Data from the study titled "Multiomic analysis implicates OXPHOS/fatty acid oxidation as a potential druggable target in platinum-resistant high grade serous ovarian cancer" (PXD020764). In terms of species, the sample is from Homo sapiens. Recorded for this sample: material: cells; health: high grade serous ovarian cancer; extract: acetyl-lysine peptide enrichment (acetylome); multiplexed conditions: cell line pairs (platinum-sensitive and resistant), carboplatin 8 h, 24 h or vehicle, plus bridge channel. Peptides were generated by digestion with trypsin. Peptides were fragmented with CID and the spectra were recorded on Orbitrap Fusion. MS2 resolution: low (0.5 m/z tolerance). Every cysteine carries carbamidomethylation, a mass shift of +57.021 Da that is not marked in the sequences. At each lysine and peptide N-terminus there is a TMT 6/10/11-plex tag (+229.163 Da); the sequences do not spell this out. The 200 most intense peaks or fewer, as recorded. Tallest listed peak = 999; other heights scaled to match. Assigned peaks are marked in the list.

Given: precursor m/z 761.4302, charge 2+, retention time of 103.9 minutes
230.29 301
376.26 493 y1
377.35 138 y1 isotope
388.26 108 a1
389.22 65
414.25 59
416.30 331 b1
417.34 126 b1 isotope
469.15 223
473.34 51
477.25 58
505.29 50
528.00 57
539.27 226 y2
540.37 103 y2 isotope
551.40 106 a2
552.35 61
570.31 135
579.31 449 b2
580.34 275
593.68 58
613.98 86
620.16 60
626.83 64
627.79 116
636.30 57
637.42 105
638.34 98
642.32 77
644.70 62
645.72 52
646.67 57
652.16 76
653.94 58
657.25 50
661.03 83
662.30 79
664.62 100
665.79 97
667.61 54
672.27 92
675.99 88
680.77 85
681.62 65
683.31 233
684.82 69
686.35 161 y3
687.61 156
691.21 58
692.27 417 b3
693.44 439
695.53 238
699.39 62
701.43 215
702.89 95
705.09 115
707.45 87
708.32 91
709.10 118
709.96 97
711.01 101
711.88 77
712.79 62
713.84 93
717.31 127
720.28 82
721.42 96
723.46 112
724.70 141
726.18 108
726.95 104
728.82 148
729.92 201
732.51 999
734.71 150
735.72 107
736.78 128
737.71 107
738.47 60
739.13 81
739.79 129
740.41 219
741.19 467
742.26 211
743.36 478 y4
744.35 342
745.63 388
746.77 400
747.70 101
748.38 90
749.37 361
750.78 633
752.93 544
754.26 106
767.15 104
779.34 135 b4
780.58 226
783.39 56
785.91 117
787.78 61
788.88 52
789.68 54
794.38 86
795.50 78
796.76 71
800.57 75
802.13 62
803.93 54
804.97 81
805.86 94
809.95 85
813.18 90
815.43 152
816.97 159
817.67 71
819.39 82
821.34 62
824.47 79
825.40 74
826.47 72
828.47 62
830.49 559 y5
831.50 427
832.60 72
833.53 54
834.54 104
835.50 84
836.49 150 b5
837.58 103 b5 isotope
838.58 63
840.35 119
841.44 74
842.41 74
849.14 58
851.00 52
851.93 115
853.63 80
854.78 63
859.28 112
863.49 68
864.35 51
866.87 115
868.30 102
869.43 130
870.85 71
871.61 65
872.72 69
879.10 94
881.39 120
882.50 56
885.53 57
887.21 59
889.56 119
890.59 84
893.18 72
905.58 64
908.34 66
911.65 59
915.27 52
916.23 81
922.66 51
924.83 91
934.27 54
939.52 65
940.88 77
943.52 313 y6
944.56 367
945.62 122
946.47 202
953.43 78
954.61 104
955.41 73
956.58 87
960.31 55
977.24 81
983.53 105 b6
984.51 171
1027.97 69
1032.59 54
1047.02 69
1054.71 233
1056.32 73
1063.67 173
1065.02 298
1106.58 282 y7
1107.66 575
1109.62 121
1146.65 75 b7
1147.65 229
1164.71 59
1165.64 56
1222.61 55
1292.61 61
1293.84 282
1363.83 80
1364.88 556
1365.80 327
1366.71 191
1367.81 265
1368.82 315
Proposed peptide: WYLSGFYK
ID confidence: 99%
Runners-up: none close
Formula: C71[13C]8H110N12[15N]2O16; Theoretical neutral mass: 1520.8433 Da; Cleavages seen: 7 of 7; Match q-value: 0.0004; Neutral mass: 1520.846 Da